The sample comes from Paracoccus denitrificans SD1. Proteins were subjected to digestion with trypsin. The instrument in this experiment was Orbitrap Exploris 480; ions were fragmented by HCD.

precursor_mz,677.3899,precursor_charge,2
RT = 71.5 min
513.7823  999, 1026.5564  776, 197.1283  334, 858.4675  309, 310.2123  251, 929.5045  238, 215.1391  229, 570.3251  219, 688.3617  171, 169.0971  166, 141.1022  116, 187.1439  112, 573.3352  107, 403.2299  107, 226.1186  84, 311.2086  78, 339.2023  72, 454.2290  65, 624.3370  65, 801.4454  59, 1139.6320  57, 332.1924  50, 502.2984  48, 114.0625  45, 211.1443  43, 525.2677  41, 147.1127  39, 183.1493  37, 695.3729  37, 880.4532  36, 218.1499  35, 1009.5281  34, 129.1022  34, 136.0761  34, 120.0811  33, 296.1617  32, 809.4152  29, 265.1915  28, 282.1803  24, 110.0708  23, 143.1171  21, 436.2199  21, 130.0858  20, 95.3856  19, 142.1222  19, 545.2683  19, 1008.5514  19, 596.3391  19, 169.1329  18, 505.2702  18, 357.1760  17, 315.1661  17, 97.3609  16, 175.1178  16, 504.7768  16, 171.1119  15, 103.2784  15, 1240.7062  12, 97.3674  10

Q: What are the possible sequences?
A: {"LTLPAGLDAVANAK": 0.99}

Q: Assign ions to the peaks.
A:
y1-H2O 129.1022
y1-NH3 130.0858
internal PA-CO 141.1022
internal GL-CO 143.1171
y1 147.1127
internal PA 169.0971
internal GL 171.1119
internal LP-CO 183.1493
a2 187.1439
b2-H2O 197.1283
internal LP 211.1443
b2 215.1391
y2 218.1499
internal PAG 226.1186
internal LPA 282.1803
b3-H2O 310.2123
y3-NH3 315.1661
y3 332.1924
internal LPAG 339.2023
internal AGLD 357.1760
y4 403.2299
internal PAGLD 454.2290
y5 502.2984
y11-H2O^2 504.7768
y11-NH3^2 505.2702
y11^2 513.7823
internal PAGLDA 525.2677
y12^2 570.3251
y6 573.3352
y7 688.3617
y8 801.4454
y9 858.4675
y10 929.5045
y11-H2O 1008.5514
y11-NH3 1009.5281
y11 1026.5564
y12 1139.6320

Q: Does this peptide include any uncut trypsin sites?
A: Zero missed sites.

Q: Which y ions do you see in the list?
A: y1, y2, y3, y4, y5, y6, y7, y8, y9, y10, y11 and y12.

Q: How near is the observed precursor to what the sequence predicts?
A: With a calculated m/z of 677.3905, the error comes to -0.8 ppm.

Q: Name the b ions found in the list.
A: b2.